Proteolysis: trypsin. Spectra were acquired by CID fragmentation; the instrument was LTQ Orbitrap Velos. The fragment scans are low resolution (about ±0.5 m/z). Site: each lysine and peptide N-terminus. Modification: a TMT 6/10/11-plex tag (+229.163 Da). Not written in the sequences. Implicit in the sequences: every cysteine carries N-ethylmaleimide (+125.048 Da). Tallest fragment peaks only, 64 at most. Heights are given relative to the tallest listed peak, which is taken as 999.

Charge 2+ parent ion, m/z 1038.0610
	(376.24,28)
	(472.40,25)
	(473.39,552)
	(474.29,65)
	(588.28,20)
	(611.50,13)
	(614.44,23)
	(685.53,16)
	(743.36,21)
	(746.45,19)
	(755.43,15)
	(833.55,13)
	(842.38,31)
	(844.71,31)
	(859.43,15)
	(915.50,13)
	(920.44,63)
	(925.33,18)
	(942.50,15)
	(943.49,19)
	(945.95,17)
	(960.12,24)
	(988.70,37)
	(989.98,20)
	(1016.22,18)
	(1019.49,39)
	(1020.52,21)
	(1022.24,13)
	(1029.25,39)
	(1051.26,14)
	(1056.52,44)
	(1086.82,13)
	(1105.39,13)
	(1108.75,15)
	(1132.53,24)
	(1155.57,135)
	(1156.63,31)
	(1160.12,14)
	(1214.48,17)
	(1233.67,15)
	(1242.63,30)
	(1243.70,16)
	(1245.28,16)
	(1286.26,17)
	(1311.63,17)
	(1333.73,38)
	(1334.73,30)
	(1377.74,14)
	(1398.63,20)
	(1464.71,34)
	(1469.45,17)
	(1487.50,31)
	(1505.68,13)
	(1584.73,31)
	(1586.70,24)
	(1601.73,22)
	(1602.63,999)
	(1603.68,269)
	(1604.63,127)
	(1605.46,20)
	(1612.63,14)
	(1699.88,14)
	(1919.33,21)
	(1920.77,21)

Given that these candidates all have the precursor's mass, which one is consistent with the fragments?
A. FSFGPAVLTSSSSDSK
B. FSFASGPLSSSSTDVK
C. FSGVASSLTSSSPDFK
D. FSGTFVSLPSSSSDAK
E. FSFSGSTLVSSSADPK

Result: E, FSFSGSTLVSSSADPK. b and y ion matches: 5 for A, 4 for B, 2 for C, 2 for D and 21 for E.

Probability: 0.99
Ions assigned: {"y1": 376.24, "y2": 473.39, "y2+i": 474.29, "y3": 588.28, "b6": 842.38, "y7": 920.44, "y8": 1019.49, "y8+i": 1020.52, "precursor-18^2": 1029.25, "b8": 1056.52, "y9": 1132.53, "b9": 1155.57, "b9+i": 1156.63, "b10": 1242.63, "b10+i": 1243.70, "b11-18": 1311.63, "b12-18": 1398.63, "y13": 1464.71, "b14-18": 1584.73, "b14": 1602.63, "b14+i": 1603.68}